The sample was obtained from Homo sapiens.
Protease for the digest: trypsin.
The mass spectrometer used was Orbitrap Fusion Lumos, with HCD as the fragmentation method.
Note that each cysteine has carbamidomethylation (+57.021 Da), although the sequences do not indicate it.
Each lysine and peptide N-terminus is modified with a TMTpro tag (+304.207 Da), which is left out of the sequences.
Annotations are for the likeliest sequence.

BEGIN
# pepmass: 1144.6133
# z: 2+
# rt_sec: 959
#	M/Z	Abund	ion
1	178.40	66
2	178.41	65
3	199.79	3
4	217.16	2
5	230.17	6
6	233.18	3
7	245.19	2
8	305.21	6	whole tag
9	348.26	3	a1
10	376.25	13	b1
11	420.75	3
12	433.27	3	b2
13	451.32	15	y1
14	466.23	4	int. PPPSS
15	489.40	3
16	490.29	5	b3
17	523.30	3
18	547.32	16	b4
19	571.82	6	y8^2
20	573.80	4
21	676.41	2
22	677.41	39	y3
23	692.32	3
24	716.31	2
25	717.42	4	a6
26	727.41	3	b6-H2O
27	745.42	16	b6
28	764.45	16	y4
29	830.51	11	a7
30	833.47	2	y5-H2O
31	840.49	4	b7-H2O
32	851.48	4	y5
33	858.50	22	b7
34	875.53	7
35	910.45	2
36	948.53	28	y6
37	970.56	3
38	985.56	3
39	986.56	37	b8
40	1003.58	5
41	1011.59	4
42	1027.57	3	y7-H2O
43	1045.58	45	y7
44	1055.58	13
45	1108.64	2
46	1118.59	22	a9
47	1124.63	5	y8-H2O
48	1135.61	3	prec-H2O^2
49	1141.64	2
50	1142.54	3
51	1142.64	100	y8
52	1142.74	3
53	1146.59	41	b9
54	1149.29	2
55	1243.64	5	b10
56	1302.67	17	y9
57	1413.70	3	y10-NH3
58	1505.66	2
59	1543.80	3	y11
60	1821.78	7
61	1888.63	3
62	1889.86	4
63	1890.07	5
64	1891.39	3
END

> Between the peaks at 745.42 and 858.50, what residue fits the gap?
Measured gap 113.08 versus residue mass 113.08: a match to leucine or isoleucine (L/I).

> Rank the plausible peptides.
AGGGPTLQCPPPSSPEK
Estimated confidence: almost certain, 99%
Lower-ranked matches: n/a

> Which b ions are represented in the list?
b1, b2, b3, b4, b6, b7, b8, b9 and b10.

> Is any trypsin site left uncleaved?
Missed sites: 0.